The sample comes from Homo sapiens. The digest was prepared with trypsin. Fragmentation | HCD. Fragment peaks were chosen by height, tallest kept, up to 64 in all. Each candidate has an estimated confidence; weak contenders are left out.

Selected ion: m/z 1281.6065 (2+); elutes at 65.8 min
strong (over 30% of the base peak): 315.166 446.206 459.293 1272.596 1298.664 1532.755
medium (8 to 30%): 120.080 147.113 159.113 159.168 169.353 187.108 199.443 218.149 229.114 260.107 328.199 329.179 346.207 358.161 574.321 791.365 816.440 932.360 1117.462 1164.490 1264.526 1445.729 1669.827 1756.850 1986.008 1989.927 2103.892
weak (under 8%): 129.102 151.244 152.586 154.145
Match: SVQMMTQSHSFSFTFLEDLQAK
Assignment confidence: secure, 99%
Chemical formula: C113H172N28O36S2; Cleavages seen: 14 of 21; Species: Homo sapiens; Order not shown by the fragments: S1-V2, M5-Q7, S12-F15, L16-E17
Peak identities: 120.080 is imm. F; 129.102 is y1-H2O; 147.113 is y1; 159.113 is a2; 187.108 is b2; 218.149 is y2; 260.107 is internal QM; 315.166 is b3; 328.199 is y3-H2O; 329.179 is y3-NH3; 346.207 is y3; 358.161 is internal LED; 446.206 is b4; 459.293 is y4; 574.321 is y5; 816.440 is y7; 1117.462 is b10; 1264.526 is b11; 1272.596 is parent-H2O²⁺; 1298.664 is y11; 1445.729 is y12; 1532.755 is y13; 1669.827 is y14; 1756.850 is y15; 2103.892 is b18